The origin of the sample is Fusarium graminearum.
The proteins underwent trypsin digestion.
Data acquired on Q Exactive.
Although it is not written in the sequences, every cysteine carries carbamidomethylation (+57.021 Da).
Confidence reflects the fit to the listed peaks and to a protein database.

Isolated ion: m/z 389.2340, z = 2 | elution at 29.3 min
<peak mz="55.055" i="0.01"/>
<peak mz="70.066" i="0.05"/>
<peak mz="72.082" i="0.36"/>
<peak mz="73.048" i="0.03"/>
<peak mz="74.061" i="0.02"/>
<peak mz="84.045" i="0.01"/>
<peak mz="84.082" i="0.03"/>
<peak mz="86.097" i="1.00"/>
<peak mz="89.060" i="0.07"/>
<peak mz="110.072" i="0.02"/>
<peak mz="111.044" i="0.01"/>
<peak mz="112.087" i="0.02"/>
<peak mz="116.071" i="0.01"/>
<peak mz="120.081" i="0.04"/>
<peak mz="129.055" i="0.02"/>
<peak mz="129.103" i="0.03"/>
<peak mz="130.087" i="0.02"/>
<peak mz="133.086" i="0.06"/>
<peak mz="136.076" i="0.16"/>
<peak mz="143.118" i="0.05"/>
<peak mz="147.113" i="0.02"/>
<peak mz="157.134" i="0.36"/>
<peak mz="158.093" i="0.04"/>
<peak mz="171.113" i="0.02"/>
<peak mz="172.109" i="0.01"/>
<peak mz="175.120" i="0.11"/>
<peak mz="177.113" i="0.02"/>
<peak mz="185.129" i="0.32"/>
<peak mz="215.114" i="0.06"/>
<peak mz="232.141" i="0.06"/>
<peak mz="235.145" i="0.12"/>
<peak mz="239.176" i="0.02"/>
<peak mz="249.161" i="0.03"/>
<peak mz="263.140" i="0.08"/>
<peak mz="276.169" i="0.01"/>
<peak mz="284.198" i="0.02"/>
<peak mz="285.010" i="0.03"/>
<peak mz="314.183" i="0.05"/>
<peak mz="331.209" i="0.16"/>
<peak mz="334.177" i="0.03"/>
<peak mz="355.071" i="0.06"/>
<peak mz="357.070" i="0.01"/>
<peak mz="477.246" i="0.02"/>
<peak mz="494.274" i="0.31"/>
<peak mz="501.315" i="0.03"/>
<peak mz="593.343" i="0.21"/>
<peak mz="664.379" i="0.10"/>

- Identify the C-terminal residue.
  The residue is arginine (R).

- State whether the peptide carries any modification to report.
  No, none to report.

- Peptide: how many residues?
  Its length is 7 residues.

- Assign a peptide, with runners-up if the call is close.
  LAVYVGR (0.99)

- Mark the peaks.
  86.097: Imm-L/I; 157.134: a2; 72.082: Imm-V; 185.129: b2; 494.274: y4; 593.343: y5; 331.209: y3; 136.076: Imm-Y; 235.145: int(VY-CO); 175.120: y1; 664.379: y6; 263.140: int(VY); 215.114: y2-NH3; 232.141: y2; 314.183: y3-NH3; 143.118: int(AV-CO); 158.093: y1-NH3; 334.177: int(AVY); 171.113: int(AV); 112.087: Imm-R-NH3; 284.198: b3; 477.246: y4-NH3

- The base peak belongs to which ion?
  The peak at m/z 86.097 is assigned to Imm-L/I, which represents the immonium ion of leucine or isoleucine.